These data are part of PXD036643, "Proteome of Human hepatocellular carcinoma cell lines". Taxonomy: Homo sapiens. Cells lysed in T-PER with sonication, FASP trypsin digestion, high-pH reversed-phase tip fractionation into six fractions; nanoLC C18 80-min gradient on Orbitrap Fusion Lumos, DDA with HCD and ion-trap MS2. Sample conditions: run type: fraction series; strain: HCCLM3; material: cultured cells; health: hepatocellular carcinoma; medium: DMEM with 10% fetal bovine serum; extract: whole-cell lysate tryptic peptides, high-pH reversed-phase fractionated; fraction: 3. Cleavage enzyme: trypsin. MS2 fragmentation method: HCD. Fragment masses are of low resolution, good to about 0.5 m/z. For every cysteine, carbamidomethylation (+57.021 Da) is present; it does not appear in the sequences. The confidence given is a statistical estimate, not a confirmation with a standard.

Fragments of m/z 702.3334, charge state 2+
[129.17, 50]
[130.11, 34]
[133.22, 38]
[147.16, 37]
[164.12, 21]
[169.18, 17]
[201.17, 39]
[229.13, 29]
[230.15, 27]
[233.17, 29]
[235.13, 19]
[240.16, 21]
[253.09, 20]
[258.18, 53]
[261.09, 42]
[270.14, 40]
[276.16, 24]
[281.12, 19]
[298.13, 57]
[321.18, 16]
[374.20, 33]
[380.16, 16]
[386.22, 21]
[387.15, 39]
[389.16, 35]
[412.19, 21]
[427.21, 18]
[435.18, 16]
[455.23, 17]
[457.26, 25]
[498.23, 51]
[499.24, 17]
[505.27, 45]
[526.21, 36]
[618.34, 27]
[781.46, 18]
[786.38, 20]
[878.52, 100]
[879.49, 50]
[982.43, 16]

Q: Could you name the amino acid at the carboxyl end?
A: That is lysine (K).

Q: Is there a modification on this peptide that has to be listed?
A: The answer is no.

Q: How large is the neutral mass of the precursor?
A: 1402.652 Da, calculated as (m/z − 1.00728) × 2.

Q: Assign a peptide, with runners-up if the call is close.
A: VECHPYLTQEK
Assignment confidence: almost certain

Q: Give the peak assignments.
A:
129.17 → y1-18
147.16 → y1
201.17 → a2
229.13 → b2
258.18 → y2-18
276.16 → y2
386.22 → y3-18
387.15 → y3-17
389.16 → b3
498.23 → a4
505.27 → y4
526.21 → b4
618.34 → y5
781.46 → y6
786.38 → b6
878.52 → y7
879.49 → y7 M+1
982.43 → b8-18

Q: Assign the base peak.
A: For m/z 878.52, the assignment is y7: the last 7 residues (PYLTQEK), charge 1+.

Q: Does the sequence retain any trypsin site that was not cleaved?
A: Missed sites: 0.

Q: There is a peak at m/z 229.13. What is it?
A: mz=229.13; ion=b2; description=the first 2 residues (VE), charge 1+

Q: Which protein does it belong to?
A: Aldo-keto reductase family 1 member B10 (AKR1B10, O60218), residues 185 to 195 (other genes whose proteins hold it: 1).